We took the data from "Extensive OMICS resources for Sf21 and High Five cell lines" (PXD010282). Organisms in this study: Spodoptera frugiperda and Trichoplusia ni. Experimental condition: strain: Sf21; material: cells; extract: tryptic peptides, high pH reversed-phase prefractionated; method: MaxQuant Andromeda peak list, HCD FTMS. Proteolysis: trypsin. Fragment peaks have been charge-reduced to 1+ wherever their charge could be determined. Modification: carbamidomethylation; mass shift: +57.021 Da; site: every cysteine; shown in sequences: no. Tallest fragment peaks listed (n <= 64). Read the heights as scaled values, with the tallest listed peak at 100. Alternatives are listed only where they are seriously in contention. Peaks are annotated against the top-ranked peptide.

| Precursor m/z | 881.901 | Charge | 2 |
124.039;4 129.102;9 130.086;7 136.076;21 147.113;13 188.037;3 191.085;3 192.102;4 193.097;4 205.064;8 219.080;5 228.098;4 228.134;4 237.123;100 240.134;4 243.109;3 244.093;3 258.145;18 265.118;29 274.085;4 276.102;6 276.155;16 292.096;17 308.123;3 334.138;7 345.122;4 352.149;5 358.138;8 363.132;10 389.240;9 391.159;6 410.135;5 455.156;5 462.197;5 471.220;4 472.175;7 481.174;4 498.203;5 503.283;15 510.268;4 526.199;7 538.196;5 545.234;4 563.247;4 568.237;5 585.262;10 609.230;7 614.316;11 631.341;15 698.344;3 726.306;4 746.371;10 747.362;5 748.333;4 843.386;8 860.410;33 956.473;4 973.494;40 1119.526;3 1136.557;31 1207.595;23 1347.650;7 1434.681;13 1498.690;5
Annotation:
147.113	y1
276.155	y2
389.240	y3
503.283	y4
631.341	y5
746.371	y6
860.410	y7
973.494	y8
1136.557	y9
1207.595	y10
1498.690	y13
265.118	b2
352.149	b3
129.102	y1-H2O
130.086	y1-NH3
258.145	y2-H2O
614.316	y5-NH3
843.386	y7-NH3
956.473	y8-NH3
1119.526	y9-NH3
1347.650	y12-CH4SO
1434.681	y13-CH4SO
334.138	b3-H2O
391.159	b4-H2O
538.196	b5-H2O
563.247	b6-CH4SO
609.230	b6-H2O
726.306	b7-CH4SO
237.123	a2
191.085	M(ox)A-CO internal
205.064	GM(ox) internal
219.080	M(ox)A internal
228.134	LN internal
243.109	QN internal
244.093	DQ internal
274.085	SGM(ox)-H2O internal
276.102	GM(ox)A internal
292.096	SGM(ox) internal
308.123	YSG internal
358.138	NDQ internal
363.132	SGM(ox)A internal
455.156	YSGM(ox) internal
471.220	LNDQ internal
472.175	NDQN internal
136.076	immonium Y
Suggested sequence: TYSGM(ox)AYLNDQNIEK
Assignment confidence: secure
Mods: oxidation on M5
Calculated monoisotopic mass: 1761.7880 Da
Explained intensity: 86%
Bonds covered: 12 of 14
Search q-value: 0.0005
Precursor neutral mass: 1761.787 Da
Order not shown by the fragments: T1-Y2, G4-M5